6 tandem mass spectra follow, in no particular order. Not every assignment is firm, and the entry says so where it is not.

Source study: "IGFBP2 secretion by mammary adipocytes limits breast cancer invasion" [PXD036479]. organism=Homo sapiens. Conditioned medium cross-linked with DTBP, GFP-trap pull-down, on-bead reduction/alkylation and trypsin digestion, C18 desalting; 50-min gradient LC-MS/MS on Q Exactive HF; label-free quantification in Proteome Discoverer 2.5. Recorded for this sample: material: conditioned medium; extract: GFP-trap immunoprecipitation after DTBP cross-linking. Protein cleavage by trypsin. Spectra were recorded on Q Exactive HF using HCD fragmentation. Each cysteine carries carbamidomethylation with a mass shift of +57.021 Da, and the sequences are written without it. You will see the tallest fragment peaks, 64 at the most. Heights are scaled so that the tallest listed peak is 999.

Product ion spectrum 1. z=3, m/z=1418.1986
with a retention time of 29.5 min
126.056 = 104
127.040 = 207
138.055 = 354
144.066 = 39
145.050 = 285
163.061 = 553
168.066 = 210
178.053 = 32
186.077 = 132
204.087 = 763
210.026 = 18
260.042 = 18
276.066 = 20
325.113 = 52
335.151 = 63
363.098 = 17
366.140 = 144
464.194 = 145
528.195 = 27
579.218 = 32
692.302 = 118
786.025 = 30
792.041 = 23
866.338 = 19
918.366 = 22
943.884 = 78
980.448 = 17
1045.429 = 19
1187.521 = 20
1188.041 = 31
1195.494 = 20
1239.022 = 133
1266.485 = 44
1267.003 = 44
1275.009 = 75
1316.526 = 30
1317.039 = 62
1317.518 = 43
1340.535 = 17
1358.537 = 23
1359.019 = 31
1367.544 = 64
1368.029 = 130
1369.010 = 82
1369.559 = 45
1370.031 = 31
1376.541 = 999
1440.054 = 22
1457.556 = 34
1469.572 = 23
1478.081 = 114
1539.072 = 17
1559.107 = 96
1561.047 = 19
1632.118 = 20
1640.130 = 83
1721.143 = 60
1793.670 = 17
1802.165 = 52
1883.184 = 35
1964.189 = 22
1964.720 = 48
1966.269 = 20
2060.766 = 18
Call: CDSGFALDSEERNCTDIDECR carrying about 1703 Da of N-glycan of unsettled composition, taking the precursor as the M+1 isotope peak
Certainty: 0.90
Runners-up: none in contention
Interpreted peaks: 138.055 is HexNAc fragment oxonium, 144.066 is HexNAc fragment oxonium, 168.066 is HexNAc-2H2O oxonium, 186.077 is HexNAc-H2O oxonium, 204.087 is HexNAc oxonium, 276.066 is b2, 335.151 is y2, 363.098 is b3, 366.140 is HexHexNAc oxonium, 464.194 is y3, 528.195 is Hex2HexNAc oxonium, 579.218 is y4, 692.302 is y5, 866.338 is b8, 1275.009 is Y0^2, 1376.541 is Y1^2, 1478.081 is Y2^2, 1559.107 is Y3^2, 1640.130 is Y4^2

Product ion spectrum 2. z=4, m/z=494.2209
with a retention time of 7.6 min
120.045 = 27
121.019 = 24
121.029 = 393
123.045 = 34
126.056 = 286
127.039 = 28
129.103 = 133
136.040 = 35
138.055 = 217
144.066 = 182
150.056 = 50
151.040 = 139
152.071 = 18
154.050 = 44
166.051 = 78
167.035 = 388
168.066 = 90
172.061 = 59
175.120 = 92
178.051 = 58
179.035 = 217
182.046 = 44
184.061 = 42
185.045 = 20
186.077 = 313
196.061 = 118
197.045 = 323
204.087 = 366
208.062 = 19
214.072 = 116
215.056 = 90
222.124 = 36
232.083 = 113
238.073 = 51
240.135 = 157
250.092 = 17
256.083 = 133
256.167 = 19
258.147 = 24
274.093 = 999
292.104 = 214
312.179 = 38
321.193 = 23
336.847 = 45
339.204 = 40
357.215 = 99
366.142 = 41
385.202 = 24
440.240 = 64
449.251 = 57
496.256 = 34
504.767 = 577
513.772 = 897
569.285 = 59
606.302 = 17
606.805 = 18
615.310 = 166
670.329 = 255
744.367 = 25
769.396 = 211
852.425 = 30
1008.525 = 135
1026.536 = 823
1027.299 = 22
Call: EKVT(O-HexNAc1Hex1NeuAc2)EQHR
Certainty: 0.90
Runners-up: none in contention
Theoretical neutral mass: 1972.8484 Da
Bonds covered: 7 of 7
Interpreted peaks: 138.055 is HexNAc fragment oxonium, 144.066 is HexNAc fragment oxonium, 168.066 is HexNAc-2H2O oxonium, 175.120 is y1, 186.077 is HexNAc-H2O oxonium, 204.087 is HexNAc oxonium, 240.135 is b2-H2O, 258.147 is b2, 274.093 is NeuAc-H2O oxonium, 292.104 is NeuAc oxonium, 312.179 is y2, 339.204 is b3-H2O, 357.215 is b3, 366.142 is HexHexNAc oxonium, 385.202 is y6^2, 440.240 is y3, 449.251 is y7^2, 513.772 is Y0^2, 569.285 is y4, 615.310 is Y1^2, 670.329 is y5, 769.396 is y6, 852.425 is b7, 1026.536 is Y0

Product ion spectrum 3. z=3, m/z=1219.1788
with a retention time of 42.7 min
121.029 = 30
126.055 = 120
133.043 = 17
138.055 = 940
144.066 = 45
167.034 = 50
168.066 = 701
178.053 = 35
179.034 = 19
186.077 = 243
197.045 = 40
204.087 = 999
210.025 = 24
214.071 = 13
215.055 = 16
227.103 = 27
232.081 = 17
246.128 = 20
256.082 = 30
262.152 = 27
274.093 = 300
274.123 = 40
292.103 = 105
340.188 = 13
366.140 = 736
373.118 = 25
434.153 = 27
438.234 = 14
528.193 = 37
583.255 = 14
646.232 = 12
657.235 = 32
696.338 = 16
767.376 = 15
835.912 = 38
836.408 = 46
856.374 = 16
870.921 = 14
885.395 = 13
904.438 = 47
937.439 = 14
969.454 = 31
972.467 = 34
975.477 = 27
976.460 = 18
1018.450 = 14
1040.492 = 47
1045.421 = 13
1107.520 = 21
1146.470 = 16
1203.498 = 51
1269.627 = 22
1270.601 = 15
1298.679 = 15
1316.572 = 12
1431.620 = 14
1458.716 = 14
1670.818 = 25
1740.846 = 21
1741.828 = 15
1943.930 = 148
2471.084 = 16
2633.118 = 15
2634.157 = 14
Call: LCPDCPLLAPLN(HexNAc4Hex5NeuAc1)DSR as its M+1 isotope
Certainty: 0.90
Runners-up: none in contention
Theoretical neutral mass: 3653.5105 Da
Bonds covered: 6 of 14
Interpreted peaks: 133.043 is immonium C(cam), 138.055 is HexNAc fragment oxonium, 144.066 is HexNAc fragment oxonium, 168.066 is HexNAc-2H2O oxonium, 186.077 is HexNAc-H2O oxonium, 204.087 is HexNAc oxonium, 246.128 is a2, 262.152 is y2, 274.093 is NeuAc-H2O oxonium, 274.123 is b2, 292.103 is NeuAc oxonium, 366.140 is HexHexNAc oxonium, 373.118 is internal CPD, 528.193 is Hex2HexNAc oxonium, 583.255 is internal PDCPL, 646.232 is b5, 657.235 is HexHexNAcNeuAc oxonium, 696.338 is internal PDCPLL, 856.374 is b7, 870.921 is Y0^2, 969.454 is b8, 972.467 is Y1^2, 1040.492 is b9, 1740.846 is Y0, 1943.930 is Y1

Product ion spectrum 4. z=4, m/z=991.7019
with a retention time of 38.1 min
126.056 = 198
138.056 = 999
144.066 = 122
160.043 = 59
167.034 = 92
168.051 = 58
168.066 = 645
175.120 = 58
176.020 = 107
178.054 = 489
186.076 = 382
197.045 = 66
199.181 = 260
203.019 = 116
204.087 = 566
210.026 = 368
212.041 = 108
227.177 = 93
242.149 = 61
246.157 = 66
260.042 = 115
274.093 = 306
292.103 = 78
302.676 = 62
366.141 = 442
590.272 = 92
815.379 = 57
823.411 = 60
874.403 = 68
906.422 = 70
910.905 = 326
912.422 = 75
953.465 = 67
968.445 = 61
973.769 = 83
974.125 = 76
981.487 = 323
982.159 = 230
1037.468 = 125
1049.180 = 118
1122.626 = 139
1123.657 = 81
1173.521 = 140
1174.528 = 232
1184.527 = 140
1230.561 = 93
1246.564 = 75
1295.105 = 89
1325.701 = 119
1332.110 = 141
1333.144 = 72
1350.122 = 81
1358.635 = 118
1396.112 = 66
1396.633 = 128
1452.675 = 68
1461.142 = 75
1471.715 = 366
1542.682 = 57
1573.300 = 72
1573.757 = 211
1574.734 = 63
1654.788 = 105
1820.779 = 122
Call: no confident match

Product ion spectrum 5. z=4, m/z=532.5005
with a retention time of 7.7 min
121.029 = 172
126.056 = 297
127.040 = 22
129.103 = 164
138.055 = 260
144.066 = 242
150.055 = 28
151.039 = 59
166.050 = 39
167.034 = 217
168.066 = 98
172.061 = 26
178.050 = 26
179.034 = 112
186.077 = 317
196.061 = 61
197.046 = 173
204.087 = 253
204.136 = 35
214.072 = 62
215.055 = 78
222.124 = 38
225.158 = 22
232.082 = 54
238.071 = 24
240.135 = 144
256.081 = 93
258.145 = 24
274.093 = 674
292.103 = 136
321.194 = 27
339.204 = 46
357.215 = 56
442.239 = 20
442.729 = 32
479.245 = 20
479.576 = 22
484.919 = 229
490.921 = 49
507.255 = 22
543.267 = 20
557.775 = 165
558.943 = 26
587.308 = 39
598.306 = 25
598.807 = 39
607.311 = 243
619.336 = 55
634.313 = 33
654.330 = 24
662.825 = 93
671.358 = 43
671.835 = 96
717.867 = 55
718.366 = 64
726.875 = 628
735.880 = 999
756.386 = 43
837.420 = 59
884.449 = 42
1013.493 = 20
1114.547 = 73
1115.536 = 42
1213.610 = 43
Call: EKVT(O-HexNAc1Hex1NeuAc1)EQHRQMGK
Certainty: 0.90
Runners-up: none in contention
Theoretical neutral mass: 2125.9685 Da
Bonds covered: 9 of 11
Interpreted peaks: 129.103 is y1-H2O, 138.055 is HexNAc fragment oxonium, 144.066 is HexNAc fragment oxonium, 168.066 is HexNAc-2H2O oxonium, 186.077 is HexNAc-H2O oxonium, 204.087 is HexNAc oxonium, 204.136 is y2, 240.135 is b2-H2O, 258.145 is b2, 274.093 is NeuAc-H2O oxonium, 292.103 is NeuAc oxonium, 339.204 is b3-H2O, 357.215 is b3, 442.729 is y7^2, 490.921 is Y0^3, 507.255 is y8^2, 557.775 is y9^2, 587.308 is b5, 598.306 is y10-H2O^2, 598.807 is y10-NH3^2, 607.311 is y10^2, 619.336 is y5, 634.313 is b10^2, 662.825 is b11^2, 671.358 is y11^2, 735.880 is Y0^2, 756.386 is y6, 837.420 is Y1^2, 884.449 is y7, 1013.493 is y8, 1114.547 is y9, 1213.610 is y10

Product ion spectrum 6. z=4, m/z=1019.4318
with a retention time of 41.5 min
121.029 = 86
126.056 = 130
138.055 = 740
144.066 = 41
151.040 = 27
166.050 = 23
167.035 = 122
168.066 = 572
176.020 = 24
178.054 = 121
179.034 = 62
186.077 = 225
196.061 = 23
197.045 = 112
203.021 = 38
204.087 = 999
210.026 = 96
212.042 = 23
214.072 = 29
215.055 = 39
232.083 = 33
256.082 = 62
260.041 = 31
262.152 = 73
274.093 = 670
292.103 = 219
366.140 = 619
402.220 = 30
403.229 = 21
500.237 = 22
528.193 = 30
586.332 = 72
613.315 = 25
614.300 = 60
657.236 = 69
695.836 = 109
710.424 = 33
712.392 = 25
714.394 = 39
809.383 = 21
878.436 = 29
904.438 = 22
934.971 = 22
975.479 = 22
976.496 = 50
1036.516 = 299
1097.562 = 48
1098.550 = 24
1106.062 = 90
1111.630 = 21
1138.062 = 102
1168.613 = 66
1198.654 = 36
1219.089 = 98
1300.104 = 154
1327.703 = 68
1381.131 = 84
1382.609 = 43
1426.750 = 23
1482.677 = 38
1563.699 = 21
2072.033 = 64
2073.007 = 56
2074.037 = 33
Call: KLCPDCPLLAPLN(HexNAc4Hex5NeuAc2)DSR as its M+1 isotope
Certainty: 0.90
Runners-up: none in contention
Theoretical neutral mass: 4072.7009 Da
Bonds covered: 4 of 15
Interpreted peaks: 138.055 is HexNAc fragment oxonium, 144.066 is HexNAc fragment oxonium, 168.066 is HexNAc-2H2O oxonium, 186.077 is HexNAc-H2O oxonium, 204.087 is HexNAc oxonium, 262.152 is y2, 274.093 is NeuAc-H2O oxonium, 292.103 is NeuAc oxonium, 366.140 is HexHexNAc oxonium, 402.220 is b3, 528.193 is Hex2HexNAc oxonium, 614.300 is b5, 657.236 is HexHexNAcNeuAc oxonium, 934.971 is Y0^2, 1036.516 is Y1^2, 1097.562 is b9, 1138.062 is Y2^2, 1219.089 is Y3^2, 1300.104 is Y4^2, 1381.131 is Y5^2, 2072.033 is Y1